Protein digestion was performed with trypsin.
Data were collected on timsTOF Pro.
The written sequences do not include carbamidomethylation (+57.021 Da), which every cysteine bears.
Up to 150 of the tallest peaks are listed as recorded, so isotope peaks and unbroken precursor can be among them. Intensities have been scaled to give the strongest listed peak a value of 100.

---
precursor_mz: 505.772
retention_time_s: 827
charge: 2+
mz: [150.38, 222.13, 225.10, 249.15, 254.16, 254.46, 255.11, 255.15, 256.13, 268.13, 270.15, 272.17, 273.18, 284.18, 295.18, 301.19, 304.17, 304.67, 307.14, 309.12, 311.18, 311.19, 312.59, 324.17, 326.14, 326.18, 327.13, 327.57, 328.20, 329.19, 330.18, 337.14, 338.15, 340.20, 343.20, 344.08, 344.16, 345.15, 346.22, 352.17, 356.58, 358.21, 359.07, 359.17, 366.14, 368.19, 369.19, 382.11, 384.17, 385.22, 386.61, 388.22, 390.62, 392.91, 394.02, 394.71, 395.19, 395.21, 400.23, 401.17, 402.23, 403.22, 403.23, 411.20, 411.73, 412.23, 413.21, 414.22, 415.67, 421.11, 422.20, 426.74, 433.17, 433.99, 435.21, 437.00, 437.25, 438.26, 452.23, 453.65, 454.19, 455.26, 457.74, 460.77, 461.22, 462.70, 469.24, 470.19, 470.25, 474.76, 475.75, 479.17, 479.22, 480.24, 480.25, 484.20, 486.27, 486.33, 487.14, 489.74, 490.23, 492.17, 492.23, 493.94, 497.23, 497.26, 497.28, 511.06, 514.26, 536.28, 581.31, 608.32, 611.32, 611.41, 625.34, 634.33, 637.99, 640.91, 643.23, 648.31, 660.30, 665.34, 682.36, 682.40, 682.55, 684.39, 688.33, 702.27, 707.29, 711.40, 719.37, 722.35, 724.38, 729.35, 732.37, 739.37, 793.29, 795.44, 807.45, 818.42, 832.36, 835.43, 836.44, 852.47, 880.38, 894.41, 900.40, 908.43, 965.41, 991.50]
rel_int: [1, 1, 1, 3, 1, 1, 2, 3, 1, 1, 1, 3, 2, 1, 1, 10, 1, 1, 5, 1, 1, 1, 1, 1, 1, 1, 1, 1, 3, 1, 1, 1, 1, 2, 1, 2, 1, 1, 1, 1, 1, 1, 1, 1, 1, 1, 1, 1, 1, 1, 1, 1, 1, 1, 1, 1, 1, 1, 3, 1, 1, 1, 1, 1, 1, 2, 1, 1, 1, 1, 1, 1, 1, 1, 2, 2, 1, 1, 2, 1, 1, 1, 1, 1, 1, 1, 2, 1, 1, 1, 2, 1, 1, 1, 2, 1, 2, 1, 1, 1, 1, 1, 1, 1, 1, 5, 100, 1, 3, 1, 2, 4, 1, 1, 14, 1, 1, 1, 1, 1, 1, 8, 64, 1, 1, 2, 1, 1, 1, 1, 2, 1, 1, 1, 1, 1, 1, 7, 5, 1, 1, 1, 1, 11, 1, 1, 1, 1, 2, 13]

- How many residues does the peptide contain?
  11 residues.

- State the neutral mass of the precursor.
  1009.529 Da, calculated as (m/z − 1.00728) × 2.

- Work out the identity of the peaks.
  {"272.17": "y2", "343.20": "y3", "400.23": "y4", "497.28": "y5", "249.15": "y5^2", "625.34": "y6", "682.36": "y7", "795.44": "y8", "852.47": "y9", "426.74": "y9^2", "514.26": "b6", "611.32": "b7", "739.37": "b9", "255.15": "y2-NH3", "326.18": "y3-NH3", "480.25": "y5-NH3", "608.32": "y6-NH3", "665.34": "y7-NH3", "368.19": "b5-H2O", "497.23": "b6-NH3", "818.42": "b10-H2O", "486.27": "a6", "497.26": "prec-NH3^2"}

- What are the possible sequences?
  - GTGLGQPGAPR, probability 0.99

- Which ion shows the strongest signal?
  That peak, m/z 497.28, is y5: the last 5 residues (PGAPR), charge 1+.

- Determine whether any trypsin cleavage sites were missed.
  None were missed.